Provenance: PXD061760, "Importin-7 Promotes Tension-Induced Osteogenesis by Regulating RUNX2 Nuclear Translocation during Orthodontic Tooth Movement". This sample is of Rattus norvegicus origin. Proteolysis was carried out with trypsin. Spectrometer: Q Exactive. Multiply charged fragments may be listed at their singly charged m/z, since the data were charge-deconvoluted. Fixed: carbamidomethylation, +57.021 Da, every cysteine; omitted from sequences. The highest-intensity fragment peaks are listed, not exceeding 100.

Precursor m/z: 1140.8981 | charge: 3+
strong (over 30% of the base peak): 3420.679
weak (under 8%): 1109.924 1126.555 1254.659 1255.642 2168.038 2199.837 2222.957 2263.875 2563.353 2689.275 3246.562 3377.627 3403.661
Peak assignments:
1254.659 → y12
2563.353 → y26
2689.275 → b28
3246.562 → b33
3420.679 → precursor
Proposed peptide: FGQAATMEGIGAIGGTPPAFNRPAPGAEFAPNKR with a sodium ion in place of a proton (+21.982 Da) (unlocalised)
Confidence: 40%